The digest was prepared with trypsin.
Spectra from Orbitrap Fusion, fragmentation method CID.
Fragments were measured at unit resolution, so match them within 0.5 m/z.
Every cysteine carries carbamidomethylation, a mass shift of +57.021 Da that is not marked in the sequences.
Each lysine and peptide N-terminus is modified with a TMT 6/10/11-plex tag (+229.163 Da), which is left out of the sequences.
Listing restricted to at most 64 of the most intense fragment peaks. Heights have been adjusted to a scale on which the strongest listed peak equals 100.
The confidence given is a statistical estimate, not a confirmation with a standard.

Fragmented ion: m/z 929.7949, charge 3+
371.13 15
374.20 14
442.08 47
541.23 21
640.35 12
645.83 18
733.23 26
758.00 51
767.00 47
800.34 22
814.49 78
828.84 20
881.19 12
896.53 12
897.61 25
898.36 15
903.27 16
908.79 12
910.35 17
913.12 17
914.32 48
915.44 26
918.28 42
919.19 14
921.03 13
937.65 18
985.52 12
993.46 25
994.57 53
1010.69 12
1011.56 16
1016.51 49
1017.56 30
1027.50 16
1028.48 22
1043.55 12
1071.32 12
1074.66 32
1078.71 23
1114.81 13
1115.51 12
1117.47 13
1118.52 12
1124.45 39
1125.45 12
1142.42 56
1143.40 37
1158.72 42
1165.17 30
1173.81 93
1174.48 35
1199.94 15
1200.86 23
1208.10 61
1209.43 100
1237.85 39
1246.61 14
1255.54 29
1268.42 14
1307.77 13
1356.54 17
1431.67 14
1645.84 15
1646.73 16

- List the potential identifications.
  IESSSPSVTEGQTLDLNCVVAGSAH (99%)

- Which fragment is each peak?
  1209.43 b21 2+; 1173.81 b20 2+; 814.49 b14-H2O 2+; 1142.42 y11; 994.57 b17 2+; 758.00 b13-H2O 2+; 1016.51 b8; 914.32 y9; 442.08 y5; 767.00 b13 2+; 1158.72 y23 2+; 1124.45 b19 2+ or y11-H2O; 1237.85 b22 2+; 1143.40 y11 isotope; 1074.66 b18 2+; 1017.56 b8 isotope; 1255.54 y12; 915.44 y9 isotope; 733.23 b5; 800.34 y8; 1028.48 y20 2+; 541.23 y6; 937.65 b16 2+; 1356.54 y13; 1027.50 y10; 1646.73 b14 isotope; 371.13 y4; 1645.84 b14; 1246.61 b10; 1431.67 b12; 1114.81 y22 2+ or b19-H2O 2+; 1117.47 b9; 1307.77 b24-H2O 2+; 985.52 b17-H2O 2+; 881.19 b15 2+; 640.35 y7; 1071.32 y21 2+

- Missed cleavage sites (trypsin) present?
  No.